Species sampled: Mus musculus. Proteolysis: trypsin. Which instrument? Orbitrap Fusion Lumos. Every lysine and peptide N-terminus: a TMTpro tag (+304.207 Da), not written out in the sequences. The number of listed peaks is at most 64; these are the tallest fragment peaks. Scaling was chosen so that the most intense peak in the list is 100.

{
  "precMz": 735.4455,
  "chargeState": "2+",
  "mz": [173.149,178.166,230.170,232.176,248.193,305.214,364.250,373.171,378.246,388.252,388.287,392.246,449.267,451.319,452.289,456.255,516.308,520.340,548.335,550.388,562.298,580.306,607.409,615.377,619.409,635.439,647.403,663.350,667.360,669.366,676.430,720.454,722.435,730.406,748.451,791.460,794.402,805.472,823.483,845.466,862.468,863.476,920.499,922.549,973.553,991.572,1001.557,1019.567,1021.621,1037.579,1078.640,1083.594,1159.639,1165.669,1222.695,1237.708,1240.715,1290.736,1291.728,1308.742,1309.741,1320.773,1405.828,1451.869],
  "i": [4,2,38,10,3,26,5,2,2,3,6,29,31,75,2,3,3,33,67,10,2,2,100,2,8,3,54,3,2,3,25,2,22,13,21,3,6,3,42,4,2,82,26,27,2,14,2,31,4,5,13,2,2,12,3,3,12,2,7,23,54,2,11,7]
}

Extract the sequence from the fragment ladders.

The precursor m/z of 735.4455 at charge 2+ translates to a neutral mass of 1468.876 Da.

y series, read from the C-terminus, beginning at water plus a proton (19.018):
y1 451.319: +432.301 = K(+304.21)
y2 550.388: +99.069 = V
y3 607.409: +57.021 = G
y4 722.435: +115.026 = D
y5 823.483: +101.048 = T
y6 922.549: +99.066 = V
y7 1021.621: +99.072 = V
y8 1078.640: +57.019 = G
Last y ion to MH+: 391.24 = S with the terminal +304.21

Take a proton (1.007) as the start and read the b series from the N-terminus:
b1 392.246: +391.239 = S with the terminal +304.21
b2 449.267: +57.021 = G
b3 548.335: +99.068 = V
b4 647.403: +99.068 = V
b5 748.451: +101.048 = T
b6 863.476: +115.025 = D
b7 920.499: +57.023 = G
b8 1019.567: +99.068 = V
Difference between MH+ less water and the last b ion: 432.31 = K(+304.21)

Match: SGVVTDGVK, calculated mass 1468.875 Da.

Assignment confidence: 99%
What each peak is:
intact tag: 305.214
a1: 364.250
internal VTDG: 373.171
b1: 392.246
b2: 449.267
y1: 451.319
a3: 520.340
b3: 548.335
y2: 550.388
y3: 607.409
a4: 619.409
b4: 647.403
a5: 720.454
y4: 722.435
b5: 748.451
y5-H2O: 805.472
y5: 823.483
b6-H2O: 845.466
b6: 863.476
b7: 920.499
y6: 922.549
a8: 991.572
b8-H2O: 1001.557
b8: 1019.567
y7: 1021.621
y8: 1078.640